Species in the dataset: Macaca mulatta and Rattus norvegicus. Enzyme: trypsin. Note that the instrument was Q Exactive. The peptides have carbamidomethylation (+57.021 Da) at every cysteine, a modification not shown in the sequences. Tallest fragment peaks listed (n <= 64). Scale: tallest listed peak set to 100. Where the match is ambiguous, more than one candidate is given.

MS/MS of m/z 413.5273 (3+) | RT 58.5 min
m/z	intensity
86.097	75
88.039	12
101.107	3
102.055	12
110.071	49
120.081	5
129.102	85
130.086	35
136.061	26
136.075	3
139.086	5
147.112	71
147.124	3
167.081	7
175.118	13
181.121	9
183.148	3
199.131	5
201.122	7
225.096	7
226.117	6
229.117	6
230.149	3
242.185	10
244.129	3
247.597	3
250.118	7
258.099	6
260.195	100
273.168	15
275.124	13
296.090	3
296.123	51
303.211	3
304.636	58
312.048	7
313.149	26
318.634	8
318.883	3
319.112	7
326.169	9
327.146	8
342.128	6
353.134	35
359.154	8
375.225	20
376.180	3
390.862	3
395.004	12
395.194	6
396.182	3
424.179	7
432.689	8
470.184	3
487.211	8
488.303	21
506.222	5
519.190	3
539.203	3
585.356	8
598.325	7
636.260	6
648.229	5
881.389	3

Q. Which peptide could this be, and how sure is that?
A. KDDQS[Phospho]PLDIK
How sure: confident

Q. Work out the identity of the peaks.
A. imm(L/I) = 86.097, imm(D) = 88.039, a1 = 101.107, y1-H2O = 129.102, y1-NH3 = 130.086, y1 = 147.112, b2-H2O = 226.117, y2-H2O = 242.185, b2 = 244.129, y2 = 260.195, internal-PLD = 326.169, b6-H3PO4++ = 327.146, b3-NH3 = 342.128, b3 = 359.154, y3 = 375.225, b4-NH3 = 470.184, b4 = 487.211, y4 = 488.303, y5 = 585.356, b8-H3PO4 = 881.389

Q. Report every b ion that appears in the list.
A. b2, b3 and b4.

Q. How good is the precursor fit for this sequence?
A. The theoretical value, m/z 413.5270, yields a relative error of +0.7 ppm.